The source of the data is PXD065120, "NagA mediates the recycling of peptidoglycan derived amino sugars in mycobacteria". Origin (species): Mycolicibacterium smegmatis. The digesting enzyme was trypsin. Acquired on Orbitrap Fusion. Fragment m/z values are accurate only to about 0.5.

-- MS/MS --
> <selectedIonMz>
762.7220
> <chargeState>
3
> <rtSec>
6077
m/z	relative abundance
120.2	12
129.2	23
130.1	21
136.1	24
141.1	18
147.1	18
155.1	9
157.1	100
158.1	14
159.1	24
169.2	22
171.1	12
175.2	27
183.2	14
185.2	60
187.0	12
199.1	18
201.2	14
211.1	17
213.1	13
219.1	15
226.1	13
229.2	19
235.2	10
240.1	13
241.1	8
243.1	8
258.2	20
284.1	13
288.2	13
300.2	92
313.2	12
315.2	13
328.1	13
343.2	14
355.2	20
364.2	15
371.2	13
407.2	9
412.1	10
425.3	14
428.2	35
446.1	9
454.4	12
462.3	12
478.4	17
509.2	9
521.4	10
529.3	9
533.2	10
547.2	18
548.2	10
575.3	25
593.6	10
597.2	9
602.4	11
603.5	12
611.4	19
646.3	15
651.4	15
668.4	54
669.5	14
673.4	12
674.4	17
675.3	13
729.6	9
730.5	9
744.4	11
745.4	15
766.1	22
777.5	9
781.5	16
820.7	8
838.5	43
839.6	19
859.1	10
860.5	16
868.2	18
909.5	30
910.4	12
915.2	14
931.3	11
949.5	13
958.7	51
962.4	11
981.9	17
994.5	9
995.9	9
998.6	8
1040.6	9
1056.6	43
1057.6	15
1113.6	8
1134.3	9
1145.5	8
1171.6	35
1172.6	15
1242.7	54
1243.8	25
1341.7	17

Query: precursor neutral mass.
By the relation M = (m/z − 1.00728) × 3, M is 2285.144 Da.

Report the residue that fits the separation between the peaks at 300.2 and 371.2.
The observed gap, 71.0, agrees with the residue mass of alanine (A), 71.0.

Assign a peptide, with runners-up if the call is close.
AIDAPAGSDFVADFAGLGSVHLR
ID confidence: very strong, 99%
Alternatives: nothing close

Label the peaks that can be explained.
120.2 immonium F, 157.1 a2 or y1-H2O, 175.2 y1, 185.2 b2, 288.2 y2, 300.2 b3, 343.2 a4, 371.2 b4, 407.2 y3-H2O, 425.3 y3, 611.4 y5, 651.4 y6-NH3, 668.4 y6, 669.5 y6 isotope, 781.5 y7, 838.5 y8, 839.6 y8 isotope, 909.5 y9, 910.4 y9 isotope, 958.7 y19²⁺, 1056.6 y10, 1057.6 y10 isotope, 1171.6 y11, 1172.6 y11 isotope, 1242.7 y12, 1243.8 y12 isotope, 1341.7 y13